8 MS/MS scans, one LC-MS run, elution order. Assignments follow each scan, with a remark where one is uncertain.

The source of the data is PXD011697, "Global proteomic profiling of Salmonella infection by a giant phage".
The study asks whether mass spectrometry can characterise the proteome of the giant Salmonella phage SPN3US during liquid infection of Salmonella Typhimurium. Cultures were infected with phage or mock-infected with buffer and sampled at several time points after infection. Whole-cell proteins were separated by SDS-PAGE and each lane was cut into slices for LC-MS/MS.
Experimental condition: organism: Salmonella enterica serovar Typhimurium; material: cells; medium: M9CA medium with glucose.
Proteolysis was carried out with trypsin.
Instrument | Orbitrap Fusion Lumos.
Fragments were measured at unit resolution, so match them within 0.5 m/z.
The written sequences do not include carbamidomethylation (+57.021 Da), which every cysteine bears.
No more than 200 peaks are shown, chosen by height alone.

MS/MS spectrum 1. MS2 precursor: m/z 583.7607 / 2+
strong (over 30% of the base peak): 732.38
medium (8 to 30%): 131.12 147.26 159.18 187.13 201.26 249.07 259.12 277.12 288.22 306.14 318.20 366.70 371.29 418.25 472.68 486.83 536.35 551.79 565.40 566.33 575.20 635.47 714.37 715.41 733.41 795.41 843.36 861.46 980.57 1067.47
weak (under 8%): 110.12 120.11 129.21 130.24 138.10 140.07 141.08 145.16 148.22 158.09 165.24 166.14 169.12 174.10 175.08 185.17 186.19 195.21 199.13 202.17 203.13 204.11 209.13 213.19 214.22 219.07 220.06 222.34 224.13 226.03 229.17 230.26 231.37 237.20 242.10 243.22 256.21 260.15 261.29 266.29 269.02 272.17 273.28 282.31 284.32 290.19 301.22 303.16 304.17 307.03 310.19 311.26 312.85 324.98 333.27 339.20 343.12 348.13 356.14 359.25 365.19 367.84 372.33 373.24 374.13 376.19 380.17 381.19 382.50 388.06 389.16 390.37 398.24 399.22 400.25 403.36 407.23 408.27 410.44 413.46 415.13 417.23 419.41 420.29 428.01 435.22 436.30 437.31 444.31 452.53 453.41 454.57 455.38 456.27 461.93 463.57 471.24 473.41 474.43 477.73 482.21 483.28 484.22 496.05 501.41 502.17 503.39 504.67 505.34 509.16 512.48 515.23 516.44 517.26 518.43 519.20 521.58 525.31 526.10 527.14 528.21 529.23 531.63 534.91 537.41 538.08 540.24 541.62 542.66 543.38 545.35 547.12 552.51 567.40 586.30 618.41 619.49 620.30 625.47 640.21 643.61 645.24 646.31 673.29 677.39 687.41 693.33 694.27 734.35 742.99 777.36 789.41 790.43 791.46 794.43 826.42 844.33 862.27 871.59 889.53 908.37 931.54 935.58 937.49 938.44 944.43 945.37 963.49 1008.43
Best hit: SAM(+15.99)EPVW(+31.99)NGK
Estimated confidence: highly likely, 90%
Share of listed intensity explained: 32%
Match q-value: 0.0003
Fragment assignments:
a2+ 131.12
y1+ 147.26
b2+ 159.18
y2-NH3+ 187.13
y2+ 204.11
b3-H2O+ 288.22
b3+ 306.14
y3+ 318.20
y6++ 366.70
a4+ 407.23
b4-H2O+ 417.23
b4+ 435.22
y4+ 536.35
y4+ iso1 537.41
y5+ 635.47
y6-H2O+ 714.37
y6-NH3+ 715.41
y6+ 732.38
y6+ iso1 733.41
y7-H2O+ 843.36
y7+ 861.46
y7+ iso1 862.27
b8+ 963.49

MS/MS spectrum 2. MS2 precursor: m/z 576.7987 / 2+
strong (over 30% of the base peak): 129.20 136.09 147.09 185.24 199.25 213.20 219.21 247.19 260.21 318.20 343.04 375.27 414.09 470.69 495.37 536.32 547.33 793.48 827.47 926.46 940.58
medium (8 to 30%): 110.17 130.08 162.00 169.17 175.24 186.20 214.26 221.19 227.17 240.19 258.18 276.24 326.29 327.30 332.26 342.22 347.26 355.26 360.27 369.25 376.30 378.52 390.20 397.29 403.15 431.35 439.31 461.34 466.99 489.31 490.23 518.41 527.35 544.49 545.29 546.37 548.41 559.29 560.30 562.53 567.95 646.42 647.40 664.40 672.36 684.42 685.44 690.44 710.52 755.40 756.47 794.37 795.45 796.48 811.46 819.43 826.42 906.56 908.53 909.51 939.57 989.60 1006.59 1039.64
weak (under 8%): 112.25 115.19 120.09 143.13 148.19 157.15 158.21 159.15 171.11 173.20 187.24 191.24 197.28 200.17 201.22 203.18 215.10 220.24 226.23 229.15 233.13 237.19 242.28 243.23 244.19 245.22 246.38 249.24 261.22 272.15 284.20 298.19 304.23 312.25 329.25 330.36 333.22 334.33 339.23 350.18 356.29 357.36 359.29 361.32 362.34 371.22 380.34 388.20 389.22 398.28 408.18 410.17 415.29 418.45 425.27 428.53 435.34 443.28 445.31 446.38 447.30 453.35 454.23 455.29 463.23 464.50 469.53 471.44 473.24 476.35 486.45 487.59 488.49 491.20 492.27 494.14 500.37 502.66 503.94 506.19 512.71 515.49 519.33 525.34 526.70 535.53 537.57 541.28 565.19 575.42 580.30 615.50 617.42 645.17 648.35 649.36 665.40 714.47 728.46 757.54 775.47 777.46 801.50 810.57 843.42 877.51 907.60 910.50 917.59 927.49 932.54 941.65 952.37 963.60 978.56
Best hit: (+26.02)-YGIEKPYEK
Estimated confidence: about even, 50%
Fragment assignments:
y1-H2O+ 129.20
immonium Y 136.09
y1+ 147.09
a2+ 219.21
b2-H2O+ 229.15
b2+ 247.19
y2-H2O+ 258.18
y2+ 276.24
a3+ 332.26
b3-H2O+ 342.22
b3+ 360.27
b3+ iso1 361.32
y6++ 397.29
y3+ 439.31
b4+ 489.31
b4+ iso1 490.23
y4+ 536.32
precursor-H2O++ 567.95
b5+ 617.42
y5-H2O+ 646.42
y5-NH3+ 647.40
y5-NH3+ iso1 648.35
y5+ 664.40
y5+ iso1 665.40
b6+ 714.47
y6-H2O+ 775.47
y6+ 793.48
y6+ iso1 794.37
b7+ 877.51
y7+ 906.56
y7+ iso1 907.60
y8+ 963.60
b8+ 1006.59

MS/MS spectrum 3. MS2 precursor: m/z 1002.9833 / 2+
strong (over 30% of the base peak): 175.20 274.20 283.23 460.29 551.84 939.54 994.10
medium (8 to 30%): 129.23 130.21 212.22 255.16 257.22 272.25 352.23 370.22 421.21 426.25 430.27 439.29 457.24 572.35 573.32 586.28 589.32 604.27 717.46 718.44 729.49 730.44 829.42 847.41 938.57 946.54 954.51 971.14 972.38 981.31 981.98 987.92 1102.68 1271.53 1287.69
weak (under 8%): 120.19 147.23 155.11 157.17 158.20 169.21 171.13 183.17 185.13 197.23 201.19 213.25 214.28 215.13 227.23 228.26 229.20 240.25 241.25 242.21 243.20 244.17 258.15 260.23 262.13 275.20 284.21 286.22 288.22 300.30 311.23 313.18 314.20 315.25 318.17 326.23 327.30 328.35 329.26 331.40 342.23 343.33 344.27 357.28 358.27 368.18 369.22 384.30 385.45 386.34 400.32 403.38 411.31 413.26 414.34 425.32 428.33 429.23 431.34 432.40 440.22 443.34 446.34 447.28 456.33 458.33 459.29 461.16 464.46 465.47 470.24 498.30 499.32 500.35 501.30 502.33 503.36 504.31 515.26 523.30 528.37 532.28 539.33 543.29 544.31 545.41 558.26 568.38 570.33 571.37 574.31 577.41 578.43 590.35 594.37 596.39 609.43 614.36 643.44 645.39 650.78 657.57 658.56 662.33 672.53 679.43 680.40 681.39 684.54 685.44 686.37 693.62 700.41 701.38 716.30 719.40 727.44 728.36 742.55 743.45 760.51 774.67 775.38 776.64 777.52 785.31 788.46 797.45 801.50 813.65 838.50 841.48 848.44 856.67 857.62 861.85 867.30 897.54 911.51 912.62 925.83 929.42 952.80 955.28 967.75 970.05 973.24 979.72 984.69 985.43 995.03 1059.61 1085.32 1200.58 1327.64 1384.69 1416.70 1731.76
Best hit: no reliable match

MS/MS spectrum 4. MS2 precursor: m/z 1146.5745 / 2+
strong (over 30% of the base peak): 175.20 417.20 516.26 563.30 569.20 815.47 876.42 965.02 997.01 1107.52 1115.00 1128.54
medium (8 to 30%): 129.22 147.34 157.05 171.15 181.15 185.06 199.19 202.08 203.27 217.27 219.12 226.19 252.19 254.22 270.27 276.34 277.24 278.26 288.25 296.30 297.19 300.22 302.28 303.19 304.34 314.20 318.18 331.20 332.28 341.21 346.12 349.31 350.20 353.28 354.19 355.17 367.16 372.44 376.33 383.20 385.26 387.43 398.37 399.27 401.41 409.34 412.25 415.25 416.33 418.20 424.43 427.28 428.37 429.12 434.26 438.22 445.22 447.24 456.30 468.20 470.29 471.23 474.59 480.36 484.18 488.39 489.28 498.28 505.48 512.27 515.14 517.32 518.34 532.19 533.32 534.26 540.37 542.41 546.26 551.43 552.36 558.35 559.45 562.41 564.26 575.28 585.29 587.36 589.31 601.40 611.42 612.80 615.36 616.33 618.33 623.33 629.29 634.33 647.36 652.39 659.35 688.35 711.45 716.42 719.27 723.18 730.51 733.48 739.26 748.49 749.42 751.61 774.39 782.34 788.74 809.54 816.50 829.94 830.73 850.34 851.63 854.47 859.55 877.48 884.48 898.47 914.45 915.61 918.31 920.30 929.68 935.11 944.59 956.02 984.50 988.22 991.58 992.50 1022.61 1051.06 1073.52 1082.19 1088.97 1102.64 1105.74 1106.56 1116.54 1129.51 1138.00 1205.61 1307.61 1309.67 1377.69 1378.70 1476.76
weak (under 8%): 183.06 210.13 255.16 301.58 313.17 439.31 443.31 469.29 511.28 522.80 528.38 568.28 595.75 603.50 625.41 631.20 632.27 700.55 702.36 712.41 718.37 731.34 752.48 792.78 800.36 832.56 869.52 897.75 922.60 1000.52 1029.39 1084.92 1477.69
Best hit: LADPTAM(+15.99)VVATVDDKGQPYQR via the M+1 peak
Estimated confidence: almost certain, 98%
Share of listed intensity explained: 21%
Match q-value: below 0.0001
Fragment assignments:
y1+ 175.20
b3+ 300.22
y2+ 303.19
a5+ 470.29
b5-H2O+ 480.36
b5+ 498.28
b6-H2O+ 551.43
y4+ 563.30
y4+ iso1 564.26
b6+ 569.20
y10++ 603.50
a7+ 688.35
b7+ 716.42
y6+ 748.49
b8+ 815.47
y7-NH3+ 859.55
y7+ 876.42
y7+ iso1 877.48
y16++ 897.75
b9+ 914.45
y8+ 991.58
y8+ iso1 992.50
y9+ 1106.56
y10+ 1205.61
y12+ 1377.69
y13+ 1476.76
y13+ iso1 1477.69

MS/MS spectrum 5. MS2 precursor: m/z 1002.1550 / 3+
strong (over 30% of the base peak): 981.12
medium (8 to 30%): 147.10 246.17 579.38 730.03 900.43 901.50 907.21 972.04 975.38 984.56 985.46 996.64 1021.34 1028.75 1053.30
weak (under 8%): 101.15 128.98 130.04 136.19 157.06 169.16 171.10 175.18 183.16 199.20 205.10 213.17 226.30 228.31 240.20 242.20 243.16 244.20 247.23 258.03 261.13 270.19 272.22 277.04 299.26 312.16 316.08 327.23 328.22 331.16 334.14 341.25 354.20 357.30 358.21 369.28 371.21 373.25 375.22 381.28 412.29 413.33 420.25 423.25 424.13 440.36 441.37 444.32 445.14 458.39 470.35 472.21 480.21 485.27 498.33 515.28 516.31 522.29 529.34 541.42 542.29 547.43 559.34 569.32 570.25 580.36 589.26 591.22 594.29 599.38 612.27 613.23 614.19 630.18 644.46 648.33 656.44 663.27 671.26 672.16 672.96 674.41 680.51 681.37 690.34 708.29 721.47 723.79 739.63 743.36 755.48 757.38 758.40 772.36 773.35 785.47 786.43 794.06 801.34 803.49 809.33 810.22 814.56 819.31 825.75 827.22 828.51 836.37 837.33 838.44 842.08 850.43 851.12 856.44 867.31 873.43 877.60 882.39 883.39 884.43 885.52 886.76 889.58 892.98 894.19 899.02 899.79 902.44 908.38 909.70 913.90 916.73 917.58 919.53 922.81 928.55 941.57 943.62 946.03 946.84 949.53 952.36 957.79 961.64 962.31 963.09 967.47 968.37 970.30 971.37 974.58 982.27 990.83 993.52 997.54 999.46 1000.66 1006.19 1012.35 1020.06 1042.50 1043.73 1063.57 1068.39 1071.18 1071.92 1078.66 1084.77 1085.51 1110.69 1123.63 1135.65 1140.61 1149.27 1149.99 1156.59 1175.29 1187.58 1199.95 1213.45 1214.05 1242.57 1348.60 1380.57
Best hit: RAVIESEN(+0.98)SAERDQLLENLQEGM(+15.99)EVK
Estimated confidence: almost certain, 98%
Share of listed intensity explained: 25%
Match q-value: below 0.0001
Fragment assignments:
y1+ 147.10
y2+ 246.17
y3-H2O+ 357.30
y3-H2O+ iso1 358.21
y3+ 375.22
b4+ 440.36
y4+ 522.29
b5+ 569.32
b5+ iso1 570.25
y5+ 579.38
y5+ iso1 580.36
y6+ 708.29
b13++ 730.03
b7+ 785.47
b7+ iso1 786.43
b14++ 794.06
y7+ 836.37
y7+ iso1 837.33
b15++ 850.43
b8+ 900.43
b8+ iso1 901.50
b16++ 907.21
b18++ 1028.75
y18++ 1053.30
b20++ 1149.27

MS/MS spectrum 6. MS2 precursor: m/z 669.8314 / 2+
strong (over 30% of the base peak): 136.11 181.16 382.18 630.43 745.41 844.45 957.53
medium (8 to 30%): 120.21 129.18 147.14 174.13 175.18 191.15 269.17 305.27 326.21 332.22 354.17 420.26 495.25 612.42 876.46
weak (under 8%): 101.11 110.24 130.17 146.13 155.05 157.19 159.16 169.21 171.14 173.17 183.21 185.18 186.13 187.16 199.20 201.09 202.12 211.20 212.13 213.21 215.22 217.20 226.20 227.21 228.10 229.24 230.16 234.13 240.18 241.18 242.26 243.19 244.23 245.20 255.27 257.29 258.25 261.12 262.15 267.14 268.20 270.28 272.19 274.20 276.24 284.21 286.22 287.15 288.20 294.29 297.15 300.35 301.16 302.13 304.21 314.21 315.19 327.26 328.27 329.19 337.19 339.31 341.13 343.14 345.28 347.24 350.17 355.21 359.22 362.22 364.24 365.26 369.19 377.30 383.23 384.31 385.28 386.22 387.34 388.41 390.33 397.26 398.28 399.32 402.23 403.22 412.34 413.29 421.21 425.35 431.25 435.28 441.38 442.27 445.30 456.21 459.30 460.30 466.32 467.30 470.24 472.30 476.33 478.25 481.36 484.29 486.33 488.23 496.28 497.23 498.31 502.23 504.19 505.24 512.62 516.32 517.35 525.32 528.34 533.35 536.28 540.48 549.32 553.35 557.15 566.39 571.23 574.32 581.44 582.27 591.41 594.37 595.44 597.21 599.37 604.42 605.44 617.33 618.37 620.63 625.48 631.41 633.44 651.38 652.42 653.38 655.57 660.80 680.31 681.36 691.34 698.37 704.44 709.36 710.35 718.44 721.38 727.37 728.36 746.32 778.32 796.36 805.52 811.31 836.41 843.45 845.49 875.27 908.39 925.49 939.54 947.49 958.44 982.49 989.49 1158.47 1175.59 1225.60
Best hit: YW(+31.99)LVDPLDGTK
Estimated confidence: highly likely, 90%
Share of listed intensity explained: 38%
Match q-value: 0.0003
Fragment assignments:
y1-H2O+ 129.18
y1+ 147.14
y3+ 305.27
a2+ 354.17
b2+ 382.18
b2+ iso1 383.23
y4+ 420.26
y4+ iso1 421.21
b3+ 495.25
b3+ iso1 496.28
y5+ 533.35
b4+ 594.37
y6-H2O+ 612.42
y6+ 630.43
y6+ iso1 631.41
b5-H2O+ 691.34
b5+ 709.36
y7-H2O+ 727.37
y7+ 745.41
y7+ iso1 746.32
y8+ 844.45
y8+ iso1 845.49
y9-H2O+ 939.54
y9+ 957.53
y9+ iso1 958.44

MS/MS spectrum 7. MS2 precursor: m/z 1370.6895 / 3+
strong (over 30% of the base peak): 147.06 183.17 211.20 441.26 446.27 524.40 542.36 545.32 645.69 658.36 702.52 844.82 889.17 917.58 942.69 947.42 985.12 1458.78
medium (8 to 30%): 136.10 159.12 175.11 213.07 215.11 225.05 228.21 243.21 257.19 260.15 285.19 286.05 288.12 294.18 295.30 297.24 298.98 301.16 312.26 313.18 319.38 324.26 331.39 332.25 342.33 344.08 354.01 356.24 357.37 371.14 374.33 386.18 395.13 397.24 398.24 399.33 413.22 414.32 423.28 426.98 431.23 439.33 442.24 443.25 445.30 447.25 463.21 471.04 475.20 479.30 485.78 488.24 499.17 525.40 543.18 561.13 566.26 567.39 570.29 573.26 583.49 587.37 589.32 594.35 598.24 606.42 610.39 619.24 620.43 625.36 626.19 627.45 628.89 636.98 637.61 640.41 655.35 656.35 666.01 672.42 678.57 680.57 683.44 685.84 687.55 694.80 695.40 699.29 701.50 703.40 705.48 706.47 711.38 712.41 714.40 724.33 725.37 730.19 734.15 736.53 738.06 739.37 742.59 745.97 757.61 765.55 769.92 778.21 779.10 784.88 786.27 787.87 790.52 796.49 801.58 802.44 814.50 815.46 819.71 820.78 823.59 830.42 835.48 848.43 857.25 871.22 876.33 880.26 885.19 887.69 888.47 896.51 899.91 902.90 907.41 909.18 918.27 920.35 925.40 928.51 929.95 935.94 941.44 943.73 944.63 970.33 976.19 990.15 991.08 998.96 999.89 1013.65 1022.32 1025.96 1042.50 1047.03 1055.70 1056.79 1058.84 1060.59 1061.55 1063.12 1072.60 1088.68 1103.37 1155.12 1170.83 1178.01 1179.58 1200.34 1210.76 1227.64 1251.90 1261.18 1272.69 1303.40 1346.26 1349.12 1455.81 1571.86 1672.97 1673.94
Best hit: no reliable match

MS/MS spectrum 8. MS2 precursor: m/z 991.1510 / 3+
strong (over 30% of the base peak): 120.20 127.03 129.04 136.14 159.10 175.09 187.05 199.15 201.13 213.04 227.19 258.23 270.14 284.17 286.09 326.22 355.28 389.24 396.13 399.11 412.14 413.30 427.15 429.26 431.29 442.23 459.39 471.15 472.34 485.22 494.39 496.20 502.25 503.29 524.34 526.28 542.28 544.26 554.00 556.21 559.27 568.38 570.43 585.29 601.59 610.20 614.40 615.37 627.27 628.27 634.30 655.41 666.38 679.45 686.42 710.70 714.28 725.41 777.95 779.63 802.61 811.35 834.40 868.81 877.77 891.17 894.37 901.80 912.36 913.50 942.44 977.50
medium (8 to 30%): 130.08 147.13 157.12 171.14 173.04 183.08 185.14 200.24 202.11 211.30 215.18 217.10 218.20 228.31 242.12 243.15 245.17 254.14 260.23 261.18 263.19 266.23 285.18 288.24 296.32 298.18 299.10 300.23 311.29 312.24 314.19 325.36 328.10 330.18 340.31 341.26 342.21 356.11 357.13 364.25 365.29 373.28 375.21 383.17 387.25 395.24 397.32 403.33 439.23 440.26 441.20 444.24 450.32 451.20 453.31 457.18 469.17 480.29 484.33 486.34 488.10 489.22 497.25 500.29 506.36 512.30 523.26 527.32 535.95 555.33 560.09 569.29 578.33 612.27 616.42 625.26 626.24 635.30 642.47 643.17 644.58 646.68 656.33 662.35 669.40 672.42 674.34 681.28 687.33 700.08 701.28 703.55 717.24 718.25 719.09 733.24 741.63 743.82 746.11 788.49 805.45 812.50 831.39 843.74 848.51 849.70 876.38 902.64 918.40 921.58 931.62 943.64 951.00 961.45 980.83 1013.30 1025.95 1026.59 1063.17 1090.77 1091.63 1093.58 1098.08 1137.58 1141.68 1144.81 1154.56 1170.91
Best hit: VWTDEESN(+0.98)QTIIAGM(+15.99)GELHLDIIVDR
Estimated confidence: less likely, 30%
Also possible: VWTDEESNQTIIAGM(+15.99)GELHLDIIVDR via the M+1 peak, less likely, 20%; VWTDEESNQ(+0.98)TIIAGM(+15.99)GELHLDIIVDR, less likely, 20%
Fragment assignments for the leading candidate:
immonium W 159.10
y1+ 175.09
a2+ 258.23
b2+ 286.09
b3+ 387.25
y3+ 389.24
y4+ or b4+ 502.25
y14++ 777.95
y15++ 834.40
y16++ 891.17
y19++ 1063.17
y9+ 1093.58